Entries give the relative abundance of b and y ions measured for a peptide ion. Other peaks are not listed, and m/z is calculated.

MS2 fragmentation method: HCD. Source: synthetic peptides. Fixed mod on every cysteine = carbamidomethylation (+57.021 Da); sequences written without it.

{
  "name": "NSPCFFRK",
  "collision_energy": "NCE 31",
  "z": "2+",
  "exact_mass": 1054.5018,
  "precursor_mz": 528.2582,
  "mz": [147.11,202.08,299.14,303.21,379.19,427.72,450.28,471.24,597.35,757.38,854.43,941.47],
  "intensity": [2,14,2,2,4,100,5,16,15,18,63,2],
  "annotation": ["y1","b2","b3","y2","y5++","y6++","y3","y7++","y4","y5","y6","y7"]
}

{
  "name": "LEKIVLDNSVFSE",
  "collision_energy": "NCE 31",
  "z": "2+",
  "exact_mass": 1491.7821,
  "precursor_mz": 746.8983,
  "mz": [148.06,235.09,371.23,382.16,481.23,484.31,506.79,583.38,696.47,811.49,925.54,1012.57,1111.64,1258.70],
  "intensity": [39,100,14,39,2,27,11,29,14,9,4,20,21,6],
  "annotation": ["y1","y2","b3","y3","y4","b4","b9++","b5","b6","b7","b8","b9","b10","b11"]
}

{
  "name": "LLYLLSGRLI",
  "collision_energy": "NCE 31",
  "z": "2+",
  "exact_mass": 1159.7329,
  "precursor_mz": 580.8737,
  "mz": [132.10,227.18,245.19,329.72,386.26,390.24,401.29,458.31,458.78,467.79,503.32,545.34,616.41,658.42,771.51,916.56,934.57,1029.65,1047.66],
  "intensity": [2,70,3,1,1,61,2,28,2,3,15,84,2,100,49,4,68,1,5],
  "annotation": ["y1","b2","y2","y6++","y7++","b3","y3","y4","b8++","y8++","b4","y5","b5","y6","y7","b8","y8","b9","y9"]
}

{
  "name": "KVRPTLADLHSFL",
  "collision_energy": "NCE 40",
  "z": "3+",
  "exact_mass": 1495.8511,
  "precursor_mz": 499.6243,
  "mz": [132.10,228.17,241.17,279.17,291.69,348.23,383.75,384.27,441.26,497.81,503.26,566.34,582.37,609.85,616.35,684.89,695.46,731.37,766.49,802.41,881.52,994.60],
  "intensity": [79,23,4,68,11,7,11,21,100,46,28,35,19,9,9,5,11,9,7,9,100,30],
  "annotation": ["y1","b2","b4++","y2","b5++","b6++","b7++","b3","b8++","b9++","y4","b10++","b5","b11++","y5","y12++","b6","y6","b7","y7","b8","b9"]
}